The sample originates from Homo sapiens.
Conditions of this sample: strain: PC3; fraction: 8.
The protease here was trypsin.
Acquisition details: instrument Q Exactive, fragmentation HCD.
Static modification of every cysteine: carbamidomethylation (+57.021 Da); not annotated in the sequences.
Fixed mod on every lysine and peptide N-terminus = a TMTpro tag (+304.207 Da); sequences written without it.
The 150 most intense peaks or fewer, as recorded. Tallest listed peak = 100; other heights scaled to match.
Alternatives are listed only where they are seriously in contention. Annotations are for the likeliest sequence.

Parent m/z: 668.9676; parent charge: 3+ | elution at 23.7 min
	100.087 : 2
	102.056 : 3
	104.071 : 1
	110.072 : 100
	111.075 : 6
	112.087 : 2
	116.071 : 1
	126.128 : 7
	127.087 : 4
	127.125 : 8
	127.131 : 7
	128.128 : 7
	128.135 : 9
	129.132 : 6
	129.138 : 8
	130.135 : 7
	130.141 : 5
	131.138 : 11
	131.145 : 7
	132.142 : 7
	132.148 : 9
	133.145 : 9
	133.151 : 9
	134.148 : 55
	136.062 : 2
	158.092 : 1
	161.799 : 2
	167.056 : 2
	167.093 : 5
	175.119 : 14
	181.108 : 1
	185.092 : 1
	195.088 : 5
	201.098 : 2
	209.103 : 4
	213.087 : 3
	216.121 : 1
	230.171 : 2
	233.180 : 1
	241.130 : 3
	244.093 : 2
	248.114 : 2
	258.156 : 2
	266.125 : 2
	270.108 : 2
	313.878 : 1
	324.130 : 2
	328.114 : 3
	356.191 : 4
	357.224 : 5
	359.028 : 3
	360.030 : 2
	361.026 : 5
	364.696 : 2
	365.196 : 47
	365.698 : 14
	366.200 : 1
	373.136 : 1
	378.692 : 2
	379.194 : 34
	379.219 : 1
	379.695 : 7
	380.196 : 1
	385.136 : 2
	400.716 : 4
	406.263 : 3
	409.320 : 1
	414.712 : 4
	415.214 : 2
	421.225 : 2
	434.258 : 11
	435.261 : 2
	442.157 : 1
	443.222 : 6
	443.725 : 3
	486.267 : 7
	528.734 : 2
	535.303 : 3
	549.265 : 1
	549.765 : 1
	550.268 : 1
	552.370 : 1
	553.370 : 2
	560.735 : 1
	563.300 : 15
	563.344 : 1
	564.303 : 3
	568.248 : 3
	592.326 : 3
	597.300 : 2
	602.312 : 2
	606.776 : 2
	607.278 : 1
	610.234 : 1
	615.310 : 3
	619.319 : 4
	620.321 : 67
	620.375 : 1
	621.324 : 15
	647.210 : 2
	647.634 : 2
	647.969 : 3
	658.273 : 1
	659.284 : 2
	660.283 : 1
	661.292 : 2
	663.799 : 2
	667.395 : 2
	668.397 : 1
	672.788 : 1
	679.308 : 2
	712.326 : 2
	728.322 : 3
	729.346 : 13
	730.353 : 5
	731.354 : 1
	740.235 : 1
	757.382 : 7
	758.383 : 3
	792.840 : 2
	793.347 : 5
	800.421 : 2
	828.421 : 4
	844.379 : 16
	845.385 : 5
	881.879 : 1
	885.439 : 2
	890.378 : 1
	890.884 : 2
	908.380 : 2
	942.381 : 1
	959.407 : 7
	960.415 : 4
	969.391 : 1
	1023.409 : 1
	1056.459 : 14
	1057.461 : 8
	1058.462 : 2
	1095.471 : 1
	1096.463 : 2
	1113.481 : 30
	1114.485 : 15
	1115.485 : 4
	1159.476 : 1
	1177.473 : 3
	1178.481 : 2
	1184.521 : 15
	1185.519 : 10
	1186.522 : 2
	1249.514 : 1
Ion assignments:
E immonium 102.056
H immonium 110.072
H immonium 13C 111.075
R-17 immonium 112.087
reporter ion 126.128
reporter ion 127.125
reporter ion 127.131
reporter ion 128.128
reporter ion 128.135
reporter ion 129.132
reporter ion 129.138
reporter ion 130.135
reporter ion 130.141
reporter ion 131.138
reporter ion 131.145
reporter ion 132.142
reporter ion 132.148
reporter ion 133.145
reporter ion 133.151
reporter ion 134.148
y1-17 158.092
internal GH-28 167.093
y1 175.119
internal HA-28 181.108
internal PD-28 185.092
internal GH 195.088
internal HA 209.103
internal PD 213.087
internal NE 244.093
y2-64 258.156
internal GHA 266.125
internal GPD 270.108
internal EGH 324.130
internal PDD 328.114
y3-64 357.224
internal NEE 373.136
b4^2+ 379.194
b4^2+ 13C 379.695
b4^2+ 13C2 380.196
internal GPDD 385.136
a1 406.263
b5^2+ 414.712
b5^2+ 13C 415.214
y3 421.225
b1 434.258
b1 13C 435.261
internal PDDN 442.157
b6^2+ 443.222
b6^2+ 13C 443.725
y4-64 486.267
y9-64^2+ 528.734
a2 535.303
b8^2+ 549.265
b8^2+ 13C 549.765
y4 550.268
y9^2+ 560.735
b2 563.300
b2 13C 564.303
a3 592.326
b3-18 602.312
b9^2+ 606.776
b9^2+ 13C 607.278
y5-64 615.310
b3 620.321
b3 13C 621.324
precursor-64^3+ 647.634
precursor-64^3+ 13C 647.969
y5-18 661.292
b10^2+ 663.799
y5 679.308
b11^2+ 728.322
b4 757.382
b4 13C 758.383
b12^2+ 792.840
y6 793.347
a5 800.421
b5 828.421
y7-64 844.379
y7-64 13C 845.385
b6 885.439
y7-18 890.378
y7 908.380
y8-64 959.407
y8-64 13C 960.415
y8 1023.409
y9-64 1056.459
y9-64 13C 1057.461
y9-64 13C2 1058.462
y10-64 1113.481
y10-64 13C 1114.485
y10-64 13C2 1115.485
y10-18 1159.476
y10 1177.473
y10 13C 1178.481
y11-64 1184.521
y11-64 13C 1185.519
y11-64 13C2 1186.522
Rank 1: EEGHAGPDDNEEVM(+15.99)R
Match probability: 99%
Formula: C74[13C]7H126N22[15N]2O33S
Precursor error: -0.3 ppm
Explained intensity: 81%
Cleavages seen: 13 of 14
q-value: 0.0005
Species: Homo sapiens